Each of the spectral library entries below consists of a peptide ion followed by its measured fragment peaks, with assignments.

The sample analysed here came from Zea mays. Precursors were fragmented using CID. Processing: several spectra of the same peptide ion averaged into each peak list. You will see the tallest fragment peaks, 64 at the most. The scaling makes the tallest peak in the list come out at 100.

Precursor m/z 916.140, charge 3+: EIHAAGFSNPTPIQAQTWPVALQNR
345.2070 9
373.2014 12
399.2303 9 y7++
417.2150 8 y3
472.2682 13
522.2631 5 b5
530.2972 10 y4
563.7661 8
595.2905 17
601.3324 15 y5
668.3234 8 b13++
706.3667 12 y12++
732.3619 9 b14++
732.8589 9 b14++ M+1
765.8552 6
767.8725 14 b15++
770.3463 7
779.3544 19
797.4510 100 y7
802.9237 6 y14-NH3++
811.4335 21 y14++
811.9350 27 y14++ M+1
814.3856 4
831.9085 13 b16++
873.4214 10 b17-H2O++
873.9217 15 b17-NH3++
882.4261 21 b17++
910.1055 13
910.4591 25
927.4218 15 b9
966.4609 10 b18-H2O++
966.9608 20 b18-NH3++
975.4676 17 b18++
979.4445 5
983.5265 23 y8
1014.9708 6
1072.4840 12
1085.5804 10
1107.5135 5 b11-H2O
1125.5167 24 b11
1138.0074 15
1138.5054 25
1187.5381 18
1189.5713 15
1212.6263 7 y10
1273.0936 9
1283.6688 6 y11
Reliability: 99%

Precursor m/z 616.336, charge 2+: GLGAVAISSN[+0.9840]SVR
228.1280 8 b3
251.1473 6
271.1677 7 a4
284.1675 7
285.1470 4
299.1644 7 b4
361.2125 12 y3
370.2354 11 a5
398.2364 6 b5
411.2139 6
441.2721 11 a6
469.2666 13 b6
476.2413 10 y4
492.2114 4
496.2244 8
515.2297 4
524.2341 50
531.2732 5 y11++
532.7727 5
541.7769 16
563.2701 12 y5
564.3484 5 b7-H2O
567.2628 15
567.7532 8
582.3503 8 b7
591.2633 3
594.7881 4
598.3157 3
608.2771 5
610.3048 8
612.3785 6
621.2597 15
638.2979 22
641.2464 4
650.3013 73 y6
654.2571 8
672.3413 17
695.2728 7
734.3357 7
739.3435 5
743.3752 38
746.3645 4 y7-NH3
763.3824 53 y7
767.3380 56
770.2889 12
800.3832 4
834.4186 100 y8
842.3366 8
849.3637 15
856.4595 15
899.3227 22
933.4864 39 y9
950.4179 16
961.4017 5
967.4945 3
985.5065 3
993.4285 13
1004.5341 6 y10
1046.3875 12
1047.4565 13
1048.4746 8
1061.5425 14 y11
1064.5166 4
1082.5491 10
Reliability: 99%

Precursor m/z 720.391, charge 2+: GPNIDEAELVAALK
243.1315 14 internal EL
261.1185 18
289.1114 16
331.2273 17 y3
342.1808 12
346.1303 11
354.2081 11 a4
382.2055 26 b4
402.2644 36 y4
417.1665 17
464.2445 14
480.2068 18 b5-NH3
492.2359 18
497.2307 18 b5
501.3287 12 y5
532.1950 23
563.2657 16
569.3516 12
570.3717 22
578.2522 10
598.2845 22 a6
609.2458 10 b6-NH3
614.4184 22 y6
626.2731 11 b6
683.3767 11
685.0313 14
691.8719 31 y13++
697.3578 18
699.3833 12
711.3736 31 p-H2O++
711.8728 49 p-NH3++
712.8133 19
726.4525 12
743.4568 25 y7
745.4601 12
763.3737 14
779.3922 35
784.3633 12
785.4043 10
791.4343 11
814.4884 47 y8
861.3027 13
862.4799 13
869.5095 21
888.4420 11
893.4095 10
910.4350 11
911.4233 24
915.4059 22
918.4887 23
919.5010 25
943.5357 51 y9
950.4041 12
986.5104 11
1025.4528 16
1058.5608 100 y10
1066.5686 17
1074.5295 10
1125.5310 29
1153.5095 20
1171.6313 22 y11
1172.6541 20 y11 M+1
1196.5775 16
1286.6907 10
Reliability: 99%

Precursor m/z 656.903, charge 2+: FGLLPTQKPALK
205.0949 2 b2
239.1448 1
245.1620 1
254.1858 1
257.1593 3 internal QK
260.1922 1 y2
273.1512 2
279.1749 1
283.1377 2
318.1767 23 b3
319.1756 5 b3 M+1
327.1604 5 internal PTQ
331.2302 1 y3
353.2069 1
355.2676 1
382.2723 1
393.2436 3 y7++
403.2663 7 a4
415.2337 1
428.2804 17 y4
431.2601 6 b4
432.7659 1 y8-H2O++
433.2551 2 y8-NH3++
441.7655 13 y8++
442.7742 1
452.2759 1
489.2899 1
490.3060 1
498.3091 8 y9++
516.2612 1
521.2955 2
545.8416 2 y10-H2O++
554.8571 4 y10++
556.3764 6 y5
557.3897 2
568.3364 2
569.3475 1
574.3652 1 y11-H2O++
583.3535 3 y11++
595.3413 2
599.8691 2
623.3437 4 internal PTQKPA
648.8886 1
649.8414 1
653.7766 1
666.4197 2
667.4009 2 y6-NH3
684.4320 3 y6
708.4317 3
737.4286 3
754.4311 2
785.4756 10 y7
820.4953 1
864.5226 5 y8-H2O
868.5054 1
882.4118 2
882.5262 100 y8
885.5107 4
885.5224 5 b8
995.6057 6 y9
996.6336 4
997.6190 1
1110.7008 1
1166.6768 2 b11
Reliability: 99%